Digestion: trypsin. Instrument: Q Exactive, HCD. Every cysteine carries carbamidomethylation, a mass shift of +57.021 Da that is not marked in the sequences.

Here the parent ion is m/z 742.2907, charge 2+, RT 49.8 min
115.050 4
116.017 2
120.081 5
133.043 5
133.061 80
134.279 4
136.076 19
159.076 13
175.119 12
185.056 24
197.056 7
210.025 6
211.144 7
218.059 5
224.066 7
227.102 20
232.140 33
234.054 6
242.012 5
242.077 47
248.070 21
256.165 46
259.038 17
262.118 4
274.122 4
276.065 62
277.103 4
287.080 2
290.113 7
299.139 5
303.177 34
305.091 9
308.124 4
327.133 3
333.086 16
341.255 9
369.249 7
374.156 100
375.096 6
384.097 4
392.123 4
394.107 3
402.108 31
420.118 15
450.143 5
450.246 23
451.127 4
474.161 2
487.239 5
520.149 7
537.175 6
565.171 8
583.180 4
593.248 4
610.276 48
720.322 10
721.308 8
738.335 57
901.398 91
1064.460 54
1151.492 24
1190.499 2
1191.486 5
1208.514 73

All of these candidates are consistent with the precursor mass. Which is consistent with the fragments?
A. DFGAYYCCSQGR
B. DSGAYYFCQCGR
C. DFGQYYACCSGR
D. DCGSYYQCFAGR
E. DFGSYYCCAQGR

Select D (DCGSYYQCFAGR).

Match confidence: 99%
Fragment matches:
175.12 y1
232.14 y2
303.18 y3
450.25 y4
610.28 y5
738.34 y6
901.40 y7
1064.46 y8
1151.49 y9
1208.51 y10
276.07 b2
333.09 b3
420.12 b4
583.18 b5
593.25 y5-NH3
721.31 y6-NH3
1190.50 y10-H2O
1191.49 y10-NH3
402.11 b4-H2O
565.17 b5-H2O
248.07 a2
305.09 a3
392.12 a4
218.06 internal CG
290.11 internal GSY-H2O
299.14 internal YY-CO
308.12 internal GSY
327.13 internal YY
120.08 imm(F)
133.04 imm(C(cam))
136.08 imm(Y)